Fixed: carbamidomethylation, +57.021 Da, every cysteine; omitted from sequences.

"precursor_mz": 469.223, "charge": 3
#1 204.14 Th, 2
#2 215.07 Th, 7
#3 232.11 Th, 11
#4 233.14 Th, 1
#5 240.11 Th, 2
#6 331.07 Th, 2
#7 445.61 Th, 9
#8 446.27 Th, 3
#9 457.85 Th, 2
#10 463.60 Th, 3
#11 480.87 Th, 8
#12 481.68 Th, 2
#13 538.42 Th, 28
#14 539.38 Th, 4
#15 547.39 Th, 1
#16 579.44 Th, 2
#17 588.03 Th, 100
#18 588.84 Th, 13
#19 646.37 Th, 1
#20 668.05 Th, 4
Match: ACVDAGWVEKDR
Posterior probability: 99%
Also possible: none
Elemental formula: C59H92N18O20S | Explained intensity: 81% | Bond coverage: 5 of 11 | Protein match: Electron transfer flavoprotein subunit alpha (B2M23_01170, A0A0U3GD27) | Taxon: Eubacterium limosum | Observed mass: 1404.647 Da
Fragment matches: b2 = 232.11, b3 = 331.07, y7^2 or y11^3 = 445.61, b4 = 446.27, y8^2 = 480.87, y9^2 = 538.42, y10^2 = 588.03, y5 = 646.37, y11^2 = 668.05

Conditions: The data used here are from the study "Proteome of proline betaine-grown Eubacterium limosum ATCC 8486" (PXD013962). Sample species: Eubacterium limosum. Sample conditions: strain: ATCC 8486; material: cells; medium: defined medium with 50 mM proline betaine; treatment: growth substrate proline betaine. The protease here was trypsin. These spectra were measured on Orbitrap Fusion. Fragments were measured at unit resolution, so match them within 0.5 m/z.